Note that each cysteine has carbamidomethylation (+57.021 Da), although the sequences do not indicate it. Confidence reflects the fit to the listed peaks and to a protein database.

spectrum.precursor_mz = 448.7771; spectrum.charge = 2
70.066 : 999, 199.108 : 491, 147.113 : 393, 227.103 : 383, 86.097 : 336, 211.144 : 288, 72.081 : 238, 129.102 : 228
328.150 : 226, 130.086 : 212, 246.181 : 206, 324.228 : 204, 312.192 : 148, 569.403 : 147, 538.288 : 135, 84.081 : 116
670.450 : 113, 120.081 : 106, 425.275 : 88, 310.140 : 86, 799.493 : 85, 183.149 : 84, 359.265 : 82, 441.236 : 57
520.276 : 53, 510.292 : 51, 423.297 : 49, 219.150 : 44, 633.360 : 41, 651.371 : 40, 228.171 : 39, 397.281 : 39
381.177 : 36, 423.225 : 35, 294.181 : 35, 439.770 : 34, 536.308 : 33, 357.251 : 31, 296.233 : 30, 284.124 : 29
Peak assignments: imm P at 70.066, imm V at 72.081, imm K-NH3 at 84.081, imm L/I at 86.097, y1-H2O at 129.102, y1-NH3 at 130.086, y1 at 147.113, internal PL-CO at 183.149, a2 at 199.108, internal PL at 211.144, b2 at 227.103, y2-H2O at 228.171, y2 at 246.181, internal TPL-H2O at 294.181, b3-H2O at 310.140, internal TPL at 312.192, internal PLI at 324.228, b3 at 328.150, y3 at 359.265, internal PLIV at 423.297, internal TPLI at 425.275, prec-H2O++ at 439.770, internal ETPL at 441.236, a5 at 510.292, b5-H2O at 520.276, b5 at 538.288, y5 at 569.403, b6-H2O at 633.360, b6 at 651.371, y6 at 670.450, y7 at 799.493
Top candidate: PETPLIVK, probability 99%
PTMs: none; Molecular formula: C42H73N9O12; Error: +2.0 ppm; Matched intensity: 94%; Bonds covered: 6 of 7; Neutral mass: 895.540 Da; Cleavage: one end was not made by the enzyme

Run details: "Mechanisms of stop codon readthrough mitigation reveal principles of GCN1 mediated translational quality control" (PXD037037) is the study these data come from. The study covers Caenorhabditis elegans and Homo sapiens. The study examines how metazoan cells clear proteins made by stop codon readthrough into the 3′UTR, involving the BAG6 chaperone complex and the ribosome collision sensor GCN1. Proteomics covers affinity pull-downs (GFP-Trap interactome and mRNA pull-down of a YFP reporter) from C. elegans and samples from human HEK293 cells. Digested with trypsin. Mass spectrometer: Q Exactive HF. Fragmentation method: HCD.